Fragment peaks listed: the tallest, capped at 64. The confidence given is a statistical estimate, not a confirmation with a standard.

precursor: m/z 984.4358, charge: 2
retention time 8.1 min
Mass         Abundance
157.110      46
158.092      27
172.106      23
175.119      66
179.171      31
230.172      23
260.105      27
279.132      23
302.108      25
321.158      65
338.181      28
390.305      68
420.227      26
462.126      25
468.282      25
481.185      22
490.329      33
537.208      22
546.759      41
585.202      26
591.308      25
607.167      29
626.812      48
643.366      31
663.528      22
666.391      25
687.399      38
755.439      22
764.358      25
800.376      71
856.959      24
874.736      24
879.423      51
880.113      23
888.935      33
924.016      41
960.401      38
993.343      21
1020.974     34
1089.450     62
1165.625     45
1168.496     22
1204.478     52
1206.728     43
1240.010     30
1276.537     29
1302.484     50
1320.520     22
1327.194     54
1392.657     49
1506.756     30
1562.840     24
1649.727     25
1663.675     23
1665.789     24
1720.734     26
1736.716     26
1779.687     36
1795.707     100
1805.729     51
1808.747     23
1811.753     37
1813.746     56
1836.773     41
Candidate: (tmtpro)-LC(cam)ADDEC(cam)SMLMYR
Chance of being right: 99%
PTMs: a TMTpro tag on the N-terminus, carbamidomethylation on C2 and carbamidomethylation on C7 | Molecular formula: C74[13C]7H131N19[15N]2O27S4 | Calculated monoisotopic mass: 1966.8582 Da | Precursor mass error: -0.6 ppm | Matched intensity: 29% | Bond coverage: 6 of 12 | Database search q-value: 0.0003 | Taxon: Homo sapiens
Matched peaks:
ion	m/z
y6	800.376
a1	390.305
y1	175.119
y2-17	321.158
y8	1089.450
y9	1204.478
b5	879.423
y10-17	1302.484
y1-18	157.110
y7	960.401
y2	338.181
y1-17	158.092
internal-C(cam)ADD	462.126
b7	1168.496

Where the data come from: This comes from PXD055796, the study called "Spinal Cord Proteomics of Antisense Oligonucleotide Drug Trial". The sample comes from Homo sapiens. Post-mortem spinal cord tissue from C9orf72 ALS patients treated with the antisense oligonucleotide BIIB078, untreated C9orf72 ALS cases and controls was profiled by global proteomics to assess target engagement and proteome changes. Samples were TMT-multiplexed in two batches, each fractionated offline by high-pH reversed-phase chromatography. Sample conditions: run type: fraction series; material: spinal cord tissue; extract: high-pH reversed-phase peptide fraction; fraction: 62. The proteins underwent trypsin digestion. Instrument used: Orbitrap Astral. Fragmentation used: HCD.